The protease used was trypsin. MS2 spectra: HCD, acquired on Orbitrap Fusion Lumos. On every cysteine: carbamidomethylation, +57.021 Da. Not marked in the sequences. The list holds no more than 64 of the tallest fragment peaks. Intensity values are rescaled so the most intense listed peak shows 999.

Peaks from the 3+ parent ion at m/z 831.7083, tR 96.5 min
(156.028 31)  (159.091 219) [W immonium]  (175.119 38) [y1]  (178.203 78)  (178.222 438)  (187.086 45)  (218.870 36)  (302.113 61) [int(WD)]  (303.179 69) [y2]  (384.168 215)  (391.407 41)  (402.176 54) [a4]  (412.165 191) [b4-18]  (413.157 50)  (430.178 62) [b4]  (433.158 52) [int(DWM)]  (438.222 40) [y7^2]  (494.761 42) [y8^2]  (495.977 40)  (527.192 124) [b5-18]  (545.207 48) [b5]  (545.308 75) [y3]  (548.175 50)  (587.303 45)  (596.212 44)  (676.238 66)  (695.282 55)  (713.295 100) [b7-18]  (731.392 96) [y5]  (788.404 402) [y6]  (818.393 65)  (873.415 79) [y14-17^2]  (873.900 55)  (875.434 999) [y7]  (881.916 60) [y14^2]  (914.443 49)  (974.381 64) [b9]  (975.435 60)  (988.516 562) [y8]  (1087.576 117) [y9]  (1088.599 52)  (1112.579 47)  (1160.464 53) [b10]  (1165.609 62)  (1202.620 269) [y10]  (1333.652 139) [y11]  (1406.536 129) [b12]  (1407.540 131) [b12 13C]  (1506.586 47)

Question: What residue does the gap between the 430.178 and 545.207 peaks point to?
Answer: The spacing of 115.029 matches aspartate (D), whose residue mass is 115.027.

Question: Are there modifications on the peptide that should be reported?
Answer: Yes. Reportable: a diglycine remnant of ubiquitin on K19.

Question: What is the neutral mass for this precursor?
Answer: The expression (m/z − 1.00728) × 3 evaluates to 2492.103 Da.

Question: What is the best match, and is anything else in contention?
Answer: EGGWDSVQDWMDVLSGGEK[+114.0429]QR (confident, 99%)